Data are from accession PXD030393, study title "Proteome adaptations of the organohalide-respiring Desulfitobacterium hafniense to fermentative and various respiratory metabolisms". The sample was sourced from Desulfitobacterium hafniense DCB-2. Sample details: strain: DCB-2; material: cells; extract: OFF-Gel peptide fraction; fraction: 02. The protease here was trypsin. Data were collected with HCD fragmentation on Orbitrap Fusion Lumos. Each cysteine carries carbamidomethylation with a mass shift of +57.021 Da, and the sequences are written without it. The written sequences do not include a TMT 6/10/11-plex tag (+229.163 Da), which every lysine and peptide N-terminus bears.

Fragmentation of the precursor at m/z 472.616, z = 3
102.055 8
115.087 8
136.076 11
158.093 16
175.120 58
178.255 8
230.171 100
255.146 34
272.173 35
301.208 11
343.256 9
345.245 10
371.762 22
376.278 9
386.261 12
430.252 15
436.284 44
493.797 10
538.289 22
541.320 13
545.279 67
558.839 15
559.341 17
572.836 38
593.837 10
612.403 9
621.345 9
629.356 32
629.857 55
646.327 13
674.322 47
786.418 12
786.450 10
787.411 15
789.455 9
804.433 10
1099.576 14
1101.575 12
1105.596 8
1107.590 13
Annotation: [(175.120, "y1 +R"), (272.173, "y2 +P"), (371.762, "y4++ +IK"), (436.284, "y5++ +E"), (493.797, "y6++ +D"), (301.208, "b1 +A"), (430.252, "b2 +E"), (545.279, "b3 +D"), (674.322, "b4 +E"), (787.411, "b5 +I"), (572.836, "b6++ +K"), (158.093, "y1-NH3"), (255.146, "y2-NH3"), (612.403, "y3-NH3"), (646.327, "a4"), (102.055, "imm E"), (230.171, "whole tag")]
Candidate sequences:
* AEDEIKPR [very strong]
PTMs: only the fixed ones
Calculated mass: 1414.8186 Da
Matched intensity: 62%
Cleavages seen: 7 of 7
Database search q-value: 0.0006
Measured neutral mass: 1414.826 Da
Termini: one end was not made by the enzyme